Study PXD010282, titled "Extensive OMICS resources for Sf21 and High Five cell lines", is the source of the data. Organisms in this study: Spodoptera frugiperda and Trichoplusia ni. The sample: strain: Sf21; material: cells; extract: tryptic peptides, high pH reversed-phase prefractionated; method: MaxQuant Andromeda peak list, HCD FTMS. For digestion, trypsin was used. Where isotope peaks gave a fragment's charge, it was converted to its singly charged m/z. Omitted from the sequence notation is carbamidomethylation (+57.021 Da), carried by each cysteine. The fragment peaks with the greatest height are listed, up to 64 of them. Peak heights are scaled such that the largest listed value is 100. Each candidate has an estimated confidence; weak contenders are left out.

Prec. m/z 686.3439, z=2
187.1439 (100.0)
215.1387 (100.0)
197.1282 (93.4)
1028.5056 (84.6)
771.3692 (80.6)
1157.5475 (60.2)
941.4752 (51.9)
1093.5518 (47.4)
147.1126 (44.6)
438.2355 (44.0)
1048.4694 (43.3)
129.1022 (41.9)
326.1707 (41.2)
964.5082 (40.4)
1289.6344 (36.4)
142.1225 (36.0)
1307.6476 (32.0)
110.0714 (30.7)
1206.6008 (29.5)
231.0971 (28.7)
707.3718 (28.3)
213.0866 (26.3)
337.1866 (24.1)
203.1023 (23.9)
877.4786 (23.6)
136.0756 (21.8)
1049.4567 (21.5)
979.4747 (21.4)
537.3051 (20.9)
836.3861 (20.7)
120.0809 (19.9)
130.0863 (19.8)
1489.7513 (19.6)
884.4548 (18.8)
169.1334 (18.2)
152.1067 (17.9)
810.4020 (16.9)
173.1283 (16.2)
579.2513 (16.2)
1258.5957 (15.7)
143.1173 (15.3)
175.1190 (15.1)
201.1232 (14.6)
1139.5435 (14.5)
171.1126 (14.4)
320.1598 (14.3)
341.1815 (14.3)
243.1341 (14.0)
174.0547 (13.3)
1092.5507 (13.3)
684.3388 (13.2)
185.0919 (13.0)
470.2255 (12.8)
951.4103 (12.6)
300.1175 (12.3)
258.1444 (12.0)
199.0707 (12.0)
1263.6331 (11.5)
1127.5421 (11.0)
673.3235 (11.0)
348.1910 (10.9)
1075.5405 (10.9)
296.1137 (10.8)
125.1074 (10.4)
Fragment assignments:
| m/z | ion |
|---|---|
| 147.1126 | y1 |
| 337.1866 | y2 |
| 438.2355 | y3 |
| 537.3051 | y4 |
| 684.3388 | y5 |
| 771.3692 | y6 |
| 884.4548 | y7 |
| 941.4752 | y8 |
| 1028.5056 | y9 |
| 1157.5475 | y10 |
| 1258.5957 | y11 |
| 215.1387 | b2 |
| 129.1022 | y1-H2O |
| 130.0863 | y1-NH3 |
| 320.1598 | y2-NH3 |
| 707.3718 | y6-CH4SO |
| 877.4786 | y8-CH4SO |
| 964.5082 | y9-CH4SO |
| 1093.5518 | y10-CH4SO |
| 1139.5435 | y10-H2O |
| 197.1282 | b2-H2O |
| 326.1707 | b3-H2O |
| 470.2255 | b5-H2O |
| 187.1439 | a2 |
| 143.1173 | int GL-CO |
| 171.1126 | int GL |
| 173.1283 | int LS-CO |
| 201.1232 | int LS |
| 203.1023 | int TE-CO |
| 213.0866 | int TE-H2O |
| 231.0971 | int TE |
| 258.1444 | int SGL |
Proposed sequence: LTESGLSM[Oxidation]VTW[Trp->Kynurenin]K, probability 90%
Precursor mass error: -1.4 ppm | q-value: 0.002 | Measured neutral mass: 1370.673 Da | Order taken from the database: none